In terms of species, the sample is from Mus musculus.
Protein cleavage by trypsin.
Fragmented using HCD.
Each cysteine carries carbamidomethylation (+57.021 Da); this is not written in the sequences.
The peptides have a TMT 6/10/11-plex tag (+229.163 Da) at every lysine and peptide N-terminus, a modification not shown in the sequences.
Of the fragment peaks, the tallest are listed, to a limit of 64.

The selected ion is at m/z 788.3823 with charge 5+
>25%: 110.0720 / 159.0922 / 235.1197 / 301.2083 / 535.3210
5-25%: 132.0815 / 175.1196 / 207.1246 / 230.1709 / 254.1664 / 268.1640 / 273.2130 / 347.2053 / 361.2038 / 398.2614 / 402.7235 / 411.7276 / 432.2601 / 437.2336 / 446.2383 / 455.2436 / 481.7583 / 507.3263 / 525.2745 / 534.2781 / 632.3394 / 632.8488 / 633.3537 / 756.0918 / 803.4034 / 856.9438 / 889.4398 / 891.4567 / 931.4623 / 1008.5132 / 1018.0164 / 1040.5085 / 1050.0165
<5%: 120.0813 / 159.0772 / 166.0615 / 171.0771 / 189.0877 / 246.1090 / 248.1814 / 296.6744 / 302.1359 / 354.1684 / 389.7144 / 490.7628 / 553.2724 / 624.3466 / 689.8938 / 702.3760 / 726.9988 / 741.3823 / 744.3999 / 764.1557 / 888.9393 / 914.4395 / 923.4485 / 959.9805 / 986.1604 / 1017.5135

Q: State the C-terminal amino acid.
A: That is arginine (R).

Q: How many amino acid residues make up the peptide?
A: 33 residues in total.

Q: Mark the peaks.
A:
immonium W: 159.09
b3: 535.32
immonium H: 110.07
int PH: 235.12
b1: 301.21
b3++: 268.16
tag ion: 230.17
y15-CH4SO++: 856.94
b8-H2O++: 525.27
b4++: 361.20
a3: 507.33
b2: 398.26
b5++: 411.73
y10: 931.46
y1: 175.12
y4: 432.26
b7-H2O++: 481.76
b6-H2O++: 446.24
int PH-CO: 207.12
b6++: 455.24
a1: 273.21
b8++: 534.28
b5-H2O++: 402.72
y9: 803.40
y15++ isotope: 889.44
b10-H2O++: 632.34
y18-H3PO4++: 1040.51
y16-H3PO4++: 923.45
int SA: 159.08
b7++: 490.76
y10-NH3: 914.44
int SAS: 246.11
y12++: 702.38
b12++: 741.38
int TEA: 302.14
int TS: 189.09
y15++: 888.94
int TS-H2O: 171.08

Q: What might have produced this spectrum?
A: APHWTSASLTEAAAHPHS[Phospho]PEM[Oxidation]KDQGGAGEGLSR
How sure: strong

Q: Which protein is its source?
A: Microtubule-associated protein 2 (Map2, P20357), residues 11 to 43.

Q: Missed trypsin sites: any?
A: It contains 1, located after K22.

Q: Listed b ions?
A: b1, b2, b3, b4, b5, b6, b7, b8 and b12.

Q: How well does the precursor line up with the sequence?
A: The expected m/z is 788.3797, making the error +3.3 ppm.